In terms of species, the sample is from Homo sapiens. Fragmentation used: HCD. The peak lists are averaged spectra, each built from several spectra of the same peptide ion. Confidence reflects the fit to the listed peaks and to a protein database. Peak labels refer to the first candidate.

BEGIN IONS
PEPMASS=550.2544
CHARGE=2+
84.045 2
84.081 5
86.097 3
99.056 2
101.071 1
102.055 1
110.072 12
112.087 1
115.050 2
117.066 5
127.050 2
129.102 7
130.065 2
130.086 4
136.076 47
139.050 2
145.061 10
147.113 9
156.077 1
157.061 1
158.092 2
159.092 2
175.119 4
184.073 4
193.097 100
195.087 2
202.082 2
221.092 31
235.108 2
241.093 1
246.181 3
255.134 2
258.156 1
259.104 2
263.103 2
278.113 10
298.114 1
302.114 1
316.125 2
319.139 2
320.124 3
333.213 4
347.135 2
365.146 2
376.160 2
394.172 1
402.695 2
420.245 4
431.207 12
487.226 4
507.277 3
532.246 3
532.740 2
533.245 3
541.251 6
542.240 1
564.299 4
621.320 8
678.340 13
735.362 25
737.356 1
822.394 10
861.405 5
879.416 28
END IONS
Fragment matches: 84.081 is immonium K-NH3 | 115.050 is int. GG | 117.066 is int. GS-CO | 127.050 is int. GS-H2O | 129.102 is y1-H2O | 130.086 is y1-NH3 | 136.076 is immonium Y | 145.061 is int. GS | 147.113 is y1 | 184.073 is int. GSG-H2O | 193.097 is a2 | 202.082 is int. GSG | 221.092 is b2 | 246.181 is y2 | 259.104 is int. GSGG | 278.113 is b3 | 333.213 is y3 | 347.135 is b4-H2O | 365.146 is b4 | 402.695 is y10-H2O++ | 420.245 is y4 | 431.207 is y11-H2O++ | 507.277 is y5 | 541.251 is precursor-H2O++ | 564.299 is y6 | 621.320 is y7 | 678.340 is y8 | 735.362 is y9 | 822.394 is y10 | 861.405 is y11-H2O | 879.416 is y11
Best candidate: GYGSGGGGSSSVK, probability 99%
Formula: C44H70N14O19
Monoisotopic mass: 1098.4942 Da
Share of listed intensity explained: 84%
Protein: Keratin, type II cytoskeletal 2 epidermal (KRT2, P35908)